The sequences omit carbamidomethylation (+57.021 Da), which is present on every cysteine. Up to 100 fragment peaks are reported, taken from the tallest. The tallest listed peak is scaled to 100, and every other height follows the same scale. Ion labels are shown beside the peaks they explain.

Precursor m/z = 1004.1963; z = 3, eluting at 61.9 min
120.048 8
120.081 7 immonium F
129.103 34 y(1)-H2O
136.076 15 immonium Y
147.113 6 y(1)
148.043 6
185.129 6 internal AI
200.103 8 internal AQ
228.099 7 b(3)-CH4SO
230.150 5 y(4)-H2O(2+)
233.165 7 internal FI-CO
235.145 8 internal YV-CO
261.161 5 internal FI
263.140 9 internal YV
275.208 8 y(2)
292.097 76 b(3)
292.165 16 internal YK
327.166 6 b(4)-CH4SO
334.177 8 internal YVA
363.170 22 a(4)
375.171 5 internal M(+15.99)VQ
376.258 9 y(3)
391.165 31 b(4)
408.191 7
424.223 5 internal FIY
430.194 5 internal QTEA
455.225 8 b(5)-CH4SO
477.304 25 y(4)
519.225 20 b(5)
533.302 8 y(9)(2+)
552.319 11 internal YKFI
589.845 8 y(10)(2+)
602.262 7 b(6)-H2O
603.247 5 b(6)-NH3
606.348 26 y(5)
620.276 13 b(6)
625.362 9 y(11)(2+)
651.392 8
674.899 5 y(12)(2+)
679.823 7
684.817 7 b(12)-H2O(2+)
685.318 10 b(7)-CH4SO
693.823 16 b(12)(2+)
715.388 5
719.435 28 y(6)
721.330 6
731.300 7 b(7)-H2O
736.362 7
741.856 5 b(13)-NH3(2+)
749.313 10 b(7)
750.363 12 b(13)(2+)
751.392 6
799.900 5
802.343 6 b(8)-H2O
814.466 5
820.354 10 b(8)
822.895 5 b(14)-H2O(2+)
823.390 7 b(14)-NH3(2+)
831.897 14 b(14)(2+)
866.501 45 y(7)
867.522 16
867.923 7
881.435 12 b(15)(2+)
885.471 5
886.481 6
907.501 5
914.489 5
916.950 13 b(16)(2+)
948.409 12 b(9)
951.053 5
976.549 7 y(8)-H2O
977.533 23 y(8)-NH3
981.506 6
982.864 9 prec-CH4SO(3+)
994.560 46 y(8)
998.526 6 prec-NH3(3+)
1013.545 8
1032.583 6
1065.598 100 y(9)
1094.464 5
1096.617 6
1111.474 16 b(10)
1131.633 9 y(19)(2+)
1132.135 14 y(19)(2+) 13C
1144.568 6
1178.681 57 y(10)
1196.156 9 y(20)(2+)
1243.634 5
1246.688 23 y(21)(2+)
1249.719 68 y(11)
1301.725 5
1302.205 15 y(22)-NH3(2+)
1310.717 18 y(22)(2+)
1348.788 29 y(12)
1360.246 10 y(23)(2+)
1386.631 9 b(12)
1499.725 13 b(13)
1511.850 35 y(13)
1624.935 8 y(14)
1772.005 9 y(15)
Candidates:
#1 SGM(+15.99)VQTEAQYKFIYVAIAQFIETTKK	0.99
PTMs: oxidation on M3 | Theoretical neutral mass: 3009.5521 Da | Matched intensity: 88% | Organism: Homo sapiens

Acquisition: Origin (species): Homo sapiens. Proteins were subjected to digestion with trypsin. Peptides were fragmented with HCD.